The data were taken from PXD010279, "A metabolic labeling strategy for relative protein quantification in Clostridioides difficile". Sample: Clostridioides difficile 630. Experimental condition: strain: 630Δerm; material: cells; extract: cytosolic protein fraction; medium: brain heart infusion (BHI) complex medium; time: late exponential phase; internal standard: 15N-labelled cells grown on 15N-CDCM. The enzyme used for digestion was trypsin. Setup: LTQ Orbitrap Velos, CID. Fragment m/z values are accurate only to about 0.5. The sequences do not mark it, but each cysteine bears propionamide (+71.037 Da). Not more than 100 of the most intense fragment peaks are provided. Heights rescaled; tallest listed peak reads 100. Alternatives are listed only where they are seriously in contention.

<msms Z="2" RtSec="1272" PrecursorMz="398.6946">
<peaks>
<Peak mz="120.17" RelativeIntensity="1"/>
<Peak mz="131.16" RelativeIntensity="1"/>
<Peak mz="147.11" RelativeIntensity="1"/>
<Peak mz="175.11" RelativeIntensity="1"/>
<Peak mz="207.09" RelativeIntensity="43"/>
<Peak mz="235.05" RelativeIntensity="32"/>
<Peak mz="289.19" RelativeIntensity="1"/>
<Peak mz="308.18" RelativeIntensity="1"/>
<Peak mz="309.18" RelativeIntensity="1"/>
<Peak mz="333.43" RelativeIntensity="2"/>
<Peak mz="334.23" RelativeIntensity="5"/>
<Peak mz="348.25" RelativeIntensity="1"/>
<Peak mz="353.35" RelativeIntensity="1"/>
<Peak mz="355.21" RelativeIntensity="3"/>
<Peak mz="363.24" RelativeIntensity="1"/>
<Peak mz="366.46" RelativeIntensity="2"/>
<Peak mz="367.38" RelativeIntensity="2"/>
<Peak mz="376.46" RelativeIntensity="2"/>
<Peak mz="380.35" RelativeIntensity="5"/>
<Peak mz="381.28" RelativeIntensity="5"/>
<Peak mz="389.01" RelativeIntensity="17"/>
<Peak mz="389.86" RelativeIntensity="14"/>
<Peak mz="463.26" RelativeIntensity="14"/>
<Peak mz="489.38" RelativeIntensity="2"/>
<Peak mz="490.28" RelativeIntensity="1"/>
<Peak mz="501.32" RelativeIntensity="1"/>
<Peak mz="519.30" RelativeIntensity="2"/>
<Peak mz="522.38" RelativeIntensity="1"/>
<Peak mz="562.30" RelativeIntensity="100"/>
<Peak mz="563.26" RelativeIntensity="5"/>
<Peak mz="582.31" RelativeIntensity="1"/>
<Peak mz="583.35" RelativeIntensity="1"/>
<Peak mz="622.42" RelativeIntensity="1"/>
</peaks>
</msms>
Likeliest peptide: SFVDNSK
Match confidence: 0.99
Modifications: none
Formula: C34H53N9O13
Precursor error: -2.1 ppm
Matched intensity: 73%
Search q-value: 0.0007
Protein: DNA topoisomerase 3 (topB2, Q185E5)
Measured neutral mass: 795.375 Da
Order taken from the database: D4-N5, S6-K7
Explained peaks: [(207.09, "a2"), (235.05, "b2"), (334.23, "b3"), (355.21, "y6²⁺"), (463.26, "y4"), (562.30, "y5"), (563.26, "b5")]